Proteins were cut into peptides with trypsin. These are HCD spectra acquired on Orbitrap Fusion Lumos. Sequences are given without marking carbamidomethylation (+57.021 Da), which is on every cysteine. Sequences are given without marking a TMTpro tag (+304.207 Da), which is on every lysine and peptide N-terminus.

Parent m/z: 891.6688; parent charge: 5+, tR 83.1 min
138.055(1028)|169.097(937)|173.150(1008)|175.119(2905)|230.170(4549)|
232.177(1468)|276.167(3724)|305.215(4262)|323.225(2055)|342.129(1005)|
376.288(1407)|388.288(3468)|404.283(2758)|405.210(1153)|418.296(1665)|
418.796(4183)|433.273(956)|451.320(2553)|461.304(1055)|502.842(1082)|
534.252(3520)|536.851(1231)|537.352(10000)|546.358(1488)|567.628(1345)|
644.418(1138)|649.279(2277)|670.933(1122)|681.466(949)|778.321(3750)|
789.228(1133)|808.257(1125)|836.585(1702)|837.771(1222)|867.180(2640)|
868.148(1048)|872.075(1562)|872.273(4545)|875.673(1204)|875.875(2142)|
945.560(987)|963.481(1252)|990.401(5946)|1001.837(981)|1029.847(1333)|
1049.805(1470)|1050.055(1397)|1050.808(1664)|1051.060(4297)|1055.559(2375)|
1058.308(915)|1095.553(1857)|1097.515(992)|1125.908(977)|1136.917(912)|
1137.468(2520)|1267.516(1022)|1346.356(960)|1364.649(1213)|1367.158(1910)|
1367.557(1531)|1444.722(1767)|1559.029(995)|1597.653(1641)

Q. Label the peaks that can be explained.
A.
175.119: y1 +R
276.167: y2 +T
405.210: y3 +E
534.252: y4 +E
649.279: y5 +D
778.321: y6 +E
990.401: y8 +PD
1137.468: y9 +F
1367.557: y11 +TE
1597.653: y13 +TE
1444.722: y19++
963.481: y19+++
1029.847: y21+++ +AQ
404.283: b1 +V
836.585: b2 +K
418.796: b2++
502.842: b4++ +PA
537.352: b5-H3PO4++
670.933: b8-H3PO4++
376.288: a1
872.075: prec-H3PO4^5
169.097: internal PA
342.129: internal PDE
305.215: intact tag
872.273: prec-H3PO4^5 isotope

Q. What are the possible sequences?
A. VKPAS[Phospho]PVAQPKEEAKTETEFPDEDEETR
Conf.: 99%

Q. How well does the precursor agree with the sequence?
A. The calculated m/z is 891.6682, so the error is +0.6 ppm.

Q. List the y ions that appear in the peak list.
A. y1, y2, y3, y4, y5, y6, y8, y9, y11, y13, y19 and y21.

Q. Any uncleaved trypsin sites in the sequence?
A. Number missed: 2, directly after K11 and K15.